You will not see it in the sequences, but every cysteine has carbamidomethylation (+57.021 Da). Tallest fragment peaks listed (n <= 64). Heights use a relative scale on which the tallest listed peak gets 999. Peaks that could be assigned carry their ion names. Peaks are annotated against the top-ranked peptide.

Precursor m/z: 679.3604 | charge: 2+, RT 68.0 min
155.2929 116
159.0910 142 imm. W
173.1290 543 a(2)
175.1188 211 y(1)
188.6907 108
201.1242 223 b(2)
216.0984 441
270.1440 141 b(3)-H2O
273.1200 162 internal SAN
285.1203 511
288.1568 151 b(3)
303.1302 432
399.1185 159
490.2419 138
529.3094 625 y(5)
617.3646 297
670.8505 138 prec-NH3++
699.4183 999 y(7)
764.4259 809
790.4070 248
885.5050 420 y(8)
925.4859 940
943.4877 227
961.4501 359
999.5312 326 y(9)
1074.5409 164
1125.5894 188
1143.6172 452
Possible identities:
1) SLSANWGLPSLGR (very high)
Modified residues: none
Calculated mass: 1356.7150 Da
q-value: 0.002
Stretches of unproven order: S1-L2, G7-L8, P9-G12

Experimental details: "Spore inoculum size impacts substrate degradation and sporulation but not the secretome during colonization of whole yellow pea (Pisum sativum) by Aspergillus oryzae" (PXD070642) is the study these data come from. Organisms in this study: Lathyrus oleraceus and Aspergillus oryzae RIB40. Recorded for this sample: material: aqueous extract of colonized pea; time: 7 days; medium: whole yellow pea (solid-state fermentation). Enzymatic digestion was performed using trypsin. Instrument | Orbitrap Exploris 480.